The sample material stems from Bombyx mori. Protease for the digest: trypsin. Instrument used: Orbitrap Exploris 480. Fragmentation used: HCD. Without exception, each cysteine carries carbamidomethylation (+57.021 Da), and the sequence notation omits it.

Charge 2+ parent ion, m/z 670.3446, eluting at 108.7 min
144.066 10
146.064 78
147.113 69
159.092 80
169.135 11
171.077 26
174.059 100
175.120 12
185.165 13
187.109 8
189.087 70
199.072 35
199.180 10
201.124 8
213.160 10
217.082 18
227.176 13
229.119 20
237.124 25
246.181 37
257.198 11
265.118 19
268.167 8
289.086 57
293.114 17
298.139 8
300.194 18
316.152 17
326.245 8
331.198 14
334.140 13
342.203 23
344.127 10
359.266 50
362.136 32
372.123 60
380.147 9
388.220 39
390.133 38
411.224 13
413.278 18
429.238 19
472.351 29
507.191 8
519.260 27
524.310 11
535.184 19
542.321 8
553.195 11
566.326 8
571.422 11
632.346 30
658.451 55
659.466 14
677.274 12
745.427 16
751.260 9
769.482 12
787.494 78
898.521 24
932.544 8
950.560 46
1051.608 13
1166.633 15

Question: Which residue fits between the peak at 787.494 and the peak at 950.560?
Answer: The residue matching the gap of 163.066 is tyrosine (Y), residue mass 163.063.

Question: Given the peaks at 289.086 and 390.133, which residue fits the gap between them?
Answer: The spacing of 101.047 matches threonine (T), whose residue mass is 101.048.

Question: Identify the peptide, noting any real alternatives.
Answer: (ac)-MDTYESVILVK [0.99]

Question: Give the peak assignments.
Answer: a1+ = 146.064; y1+ = 147.113; b1+ = 174.059; internal-VI-CO = 185.165; internal-SV = 187.109; internal-DT-CO = 189.087; internal-DT-H2O = 199.072; internal-IL-CO = 199.180; internal-VI = 213.160; internal-DT = 217.082; internal-IL = 227.176; internal-TY-CO = 237.124; y2+ = 246.181; internal-TY = 265.118; b2+ = 289.086; internal-YE = 293.114; internal-ESV-H2O = 298.139; internal-SVI = 300.194; internal-ESV = 316.152; internal-VIL = 326.245; y3+ = 359.266; a3+ = 362.136; b3-H2O+ = 372.123; internal-DTY = 380.147; b3+ = 390.133; internal-SVIL = 413.278; internal-ESVI = 429.238; y4+ = 472.351; b4-H2O+ = 535.184; b4+ = 553.195; y5+ = 571.422; y6+ = 658.451; b6-H2O+ = 751.260; y7-H2O+ = 769.482; y7+ = 787.494; y8-H2O+ = 932.544; y8+ = 950.560; y9+ = 1051.608; y10+ = 1166.633
Likely also present: KKPVALLMHGLLGSADDWLLMGPSK [z=4] - b2+ = 257.198; y3+ = 331.198; y4+ = 388.220; y5+ = 519.260; y6+ = 632.346; y7+ = 745.427